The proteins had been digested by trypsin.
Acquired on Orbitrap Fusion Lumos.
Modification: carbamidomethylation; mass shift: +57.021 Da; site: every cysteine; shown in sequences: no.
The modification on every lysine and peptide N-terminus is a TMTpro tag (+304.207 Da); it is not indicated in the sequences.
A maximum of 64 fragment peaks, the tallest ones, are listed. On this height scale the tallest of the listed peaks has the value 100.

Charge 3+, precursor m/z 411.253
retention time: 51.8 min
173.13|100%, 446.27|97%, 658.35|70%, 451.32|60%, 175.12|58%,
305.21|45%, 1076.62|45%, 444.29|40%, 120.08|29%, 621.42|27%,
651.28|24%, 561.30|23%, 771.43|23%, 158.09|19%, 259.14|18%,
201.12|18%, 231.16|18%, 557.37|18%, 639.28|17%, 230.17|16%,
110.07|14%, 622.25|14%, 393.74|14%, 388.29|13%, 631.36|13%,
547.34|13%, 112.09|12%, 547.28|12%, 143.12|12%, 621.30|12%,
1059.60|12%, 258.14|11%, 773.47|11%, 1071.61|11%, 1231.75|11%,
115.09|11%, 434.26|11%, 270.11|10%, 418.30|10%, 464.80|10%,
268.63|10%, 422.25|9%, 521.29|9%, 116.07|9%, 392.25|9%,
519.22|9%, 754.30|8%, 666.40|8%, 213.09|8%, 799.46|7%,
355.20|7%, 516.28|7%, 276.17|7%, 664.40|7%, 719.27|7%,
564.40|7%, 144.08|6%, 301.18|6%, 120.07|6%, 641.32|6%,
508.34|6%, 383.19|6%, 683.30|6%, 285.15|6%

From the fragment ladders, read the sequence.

The precursor appears at m/z 411.253 with charge 3+; its neutral mass is 1230.737 Da.

The y-ion series, read from the C-terminus, with a start of 19.018 (water plus a proton):
y1 175.12: +156.10 = R
y2 276.17: +101.05 = T
y4 446.27: +170.10 = maybe A + V, or G + L/I; order not shown
y5 561.30: +115.03 = D
y6 658.35: +97.05 = P
y7 771.43: +113.08 = L/I
Step from the final y ion to the whole peptide (MH+): 460.31 = R with the terminal +304.21

Putting the steps together: RLPD<gap 170.10>TR. This is not a full sequence. Read L as L or I.

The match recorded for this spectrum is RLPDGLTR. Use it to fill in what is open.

170.10: GL, 170.106 by calculation
The peptide's calculated mass is 1230.737 Da.

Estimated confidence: 99%
Peak annotations: 112.09 [imm(R-NH3)], 158.09 [y1-NH3+], 175.12 [y1+], 231.16 [b1++], 259.14 [y2-NH3+], 270.11 [internal PDG], 276.17 [y2+], 305.21 [tag ion], 383.19 [internal LPDG], 393.74 [b4++], 422.25 [b5++], 446.27 [y4+], 557.37 [b2-NH3+], 561.30 [y5+], 641.32 [y6-NH3+], 658.35 [y6+], 771.43 [y7+], 1231.75 [precursor+]